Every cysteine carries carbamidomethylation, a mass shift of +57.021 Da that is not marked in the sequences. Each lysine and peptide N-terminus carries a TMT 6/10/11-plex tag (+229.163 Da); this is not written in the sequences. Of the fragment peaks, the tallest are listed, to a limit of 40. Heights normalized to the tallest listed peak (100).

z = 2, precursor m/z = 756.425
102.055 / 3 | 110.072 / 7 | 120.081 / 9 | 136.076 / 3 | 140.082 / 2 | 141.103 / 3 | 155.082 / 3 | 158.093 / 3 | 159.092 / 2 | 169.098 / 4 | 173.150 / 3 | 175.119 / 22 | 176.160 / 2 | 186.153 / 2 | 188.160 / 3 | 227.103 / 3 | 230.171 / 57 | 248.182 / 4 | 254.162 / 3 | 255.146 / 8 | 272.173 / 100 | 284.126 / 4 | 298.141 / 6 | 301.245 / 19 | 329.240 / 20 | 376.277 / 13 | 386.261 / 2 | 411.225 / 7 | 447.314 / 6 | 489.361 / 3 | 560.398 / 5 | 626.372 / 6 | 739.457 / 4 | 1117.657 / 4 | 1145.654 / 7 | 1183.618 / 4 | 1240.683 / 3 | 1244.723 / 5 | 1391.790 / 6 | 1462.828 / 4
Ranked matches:
  VPAELICLDPR, 99%
Modifications: only the fixed ones; Molecular formula: C64[13C]4H115N16[15N]O19S; Calculated mass: 1510.8380 Da; Intensity explained: 73%; From protein: WD repeat-containing protein 46 (WDR46, O15213); Protein positions: 509-519; Protein's organism: Homo sapiens; Stretches of unproven order: P2-E4, I6-D9
Explained peaks: 272.173 y2+, 230.171 cleaved tag, 175.119 y1+, 329.240 b1+, 301.245 a1+, 255.146 y2-NH3+, 411.225 int. PAEL, 626.372 b4+, 298.141 int. PAE, 739.457 b5+, 169.098 int. PA, 1183.618 y10+, 254.162 y2-H2O+, 141.103 int. PA-CO, 1240.683 b9+, 102.055 imm. E, 158.093 y1-NH3+

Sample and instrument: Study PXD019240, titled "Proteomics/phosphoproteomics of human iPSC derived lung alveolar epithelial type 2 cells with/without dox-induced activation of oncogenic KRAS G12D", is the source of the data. The sample was taken from Homo sapiens. Sample conditions: strain: iPSC line with NKX2-1 GFP and SFTPC tdTomato reporters; material: iPSC-derived alveolar epithelial type 2 cells; genotype: doxycycline-inducible KRAS G12D in AAVS1; extract: whole proteome; tmt mix: doxycycline vs vehicle. Proteolytic enzyme: trypsin. Instrument of acquisition: Q Exactive HF-X. Fragment m/z values are singly charged equivalents where a charge could be assigned, and as recorded otherwise.